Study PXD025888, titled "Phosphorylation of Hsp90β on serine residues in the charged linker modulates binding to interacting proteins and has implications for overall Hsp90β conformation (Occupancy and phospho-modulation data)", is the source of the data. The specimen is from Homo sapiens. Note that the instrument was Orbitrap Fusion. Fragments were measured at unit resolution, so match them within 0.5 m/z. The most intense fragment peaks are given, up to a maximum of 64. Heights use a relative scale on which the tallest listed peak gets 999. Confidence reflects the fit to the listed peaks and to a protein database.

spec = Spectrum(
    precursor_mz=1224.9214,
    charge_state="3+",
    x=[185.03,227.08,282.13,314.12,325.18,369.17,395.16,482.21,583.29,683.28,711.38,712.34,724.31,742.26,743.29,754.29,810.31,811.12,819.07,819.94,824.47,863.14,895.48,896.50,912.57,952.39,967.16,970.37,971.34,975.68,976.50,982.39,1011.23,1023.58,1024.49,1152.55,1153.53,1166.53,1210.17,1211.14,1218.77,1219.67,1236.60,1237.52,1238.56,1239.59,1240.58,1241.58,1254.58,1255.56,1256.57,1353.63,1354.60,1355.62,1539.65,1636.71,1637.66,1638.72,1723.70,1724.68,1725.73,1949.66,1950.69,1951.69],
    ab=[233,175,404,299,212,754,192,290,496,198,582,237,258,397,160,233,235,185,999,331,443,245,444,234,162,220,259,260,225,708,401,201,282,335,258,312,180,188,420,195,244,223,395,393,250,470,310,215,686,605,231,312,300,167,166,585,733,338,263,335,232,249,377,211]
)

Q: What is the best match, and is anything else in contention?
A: {"EK[+8.0142]EPSYPMPVQETQAPESPGENSEQALQTLSPR[+10.0083]": "99%"}

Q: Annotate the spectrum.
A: [(185.03, "y1+"), (282.13, "y2+"), (369.17, "y3+"), (482.21, "y4+"), (583.29, "y5+"), (711.38, "y6+"), (824.47, "y7+"), (895.48, "y8+"), (1023.58, "y9+"), (1152.55, "y10+"), (1239.59, "y11+"), (1353.63, "y12+"), (1539.65, "y14+"), (1636.71, "y15+"), (819.07, "y15++"), (1011.23, "y19++"), (1254.58, "y23++"), (395.16, "b3+"), (742.26, "b6+"), (970.37, "b8+"), (1166.53, "b10+"), (724.31, "b6-H2O+"), (952.39, "b8-H2O+"), (975.68, "y18++ or b17++"), (1723.70, "b15+ or y16+"), (743.29, "b6+ iso1"), (896.50, "y8+ iso1"), (1024.49, "y9+ iso1"), (1153.53, "y10+ iso1"), (1240.58, "y11+ iso1"), (1354.60, "y12+ iso1"), (1637.66, "y15+ iso1")]